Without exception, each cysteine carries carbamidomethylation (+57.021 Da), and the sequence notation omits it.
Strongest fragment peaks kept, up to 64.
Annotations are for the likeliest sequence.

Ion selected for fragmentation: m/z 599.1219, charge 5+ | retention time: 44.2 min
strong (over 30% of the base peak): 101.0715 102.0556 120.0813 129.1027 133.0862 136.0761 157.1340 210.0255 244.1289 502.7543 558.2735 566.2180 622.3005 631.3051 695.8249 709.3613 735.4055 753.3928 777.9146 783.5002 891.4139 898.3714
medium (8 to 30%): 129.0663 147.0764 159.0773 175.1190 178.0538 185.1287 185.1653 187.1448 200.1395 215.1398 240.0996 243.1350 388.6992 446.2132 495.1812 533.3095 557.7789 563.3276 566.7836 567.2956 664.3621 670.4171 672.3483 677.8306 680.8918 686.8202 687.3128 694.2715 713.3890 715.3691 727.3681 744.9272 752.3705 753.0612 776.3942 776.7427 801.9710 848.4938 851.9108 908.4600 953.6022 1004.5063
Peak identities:
101.0715 → immonium Q
102.0556 → immonium E
136.0761 → immonium Y
157.1340 → internal AL-CO
159.0773 → internal AS
175.1190 → y1
185.1287 → internal AL
187.1448 → internal IT-CO
200.1395 → internal KA
215.1398 → internal IT
243.1350 → internal LE
388.6992 → y6^2
446.2132 → y7^2
502.7543 → y8^2
533.3095 → y4
557.7789 → y9-H2O^2
558.2735 → y9-NH3^2
563.3276 → b5
566.7836 → y9^2
622.3005 → y10-H2O^2
631.3051 → y10^2
664.3621 → b6
672.3483 → y17^3
680.8918 → b13^2
686.8202 → y11-H2O^2
687.3128 → y11-NH3^2
695.8249 → y11^2
715.3691 → y18^3
735.4055 → b7
744.9272 → b14^2
752.3705 → y12^2
753.0612 → y19^3
753.3928 → y19^3 iso1
776.3942 → y6
776.7427 → y20^3
848.4938 → b8
851.9108 → y14^2
891.4139 → y7
908.4600 → y15^2
1004.5063 → y8
What it could be:
1. YKASITALEAKIAQLEEQLDNETKER	99%
Elemental formula: C129H215N35O46 | Precursor error: +5.7 ppm | Share of listed intensity explained: 59% | Backbone bonds with an ion: 17 of 25 | Protein: Myosin-9 (MYH9, P35579) | Observed mass: 2990.573 Da | Order taken from the database: Y1-I5, A10-K11, N21-E22, T23-E25

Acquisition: Sample source (organism): Homo sapiens. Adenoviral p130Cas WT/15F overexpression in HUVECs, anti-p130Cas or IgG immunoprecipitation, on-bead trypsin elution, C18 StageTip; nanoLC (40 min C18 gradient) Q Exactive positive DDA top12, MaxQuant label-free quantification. Sample conditions: strain: HUVEC; material: endothelial cell lysate immunoprecipitate; treatment: VEGF; time: 60 min; method: nanoLC-MS/MS Q Exactive, label-free DDA. Protease used: trypsin. Tandem mass spectra were obtained by HCD.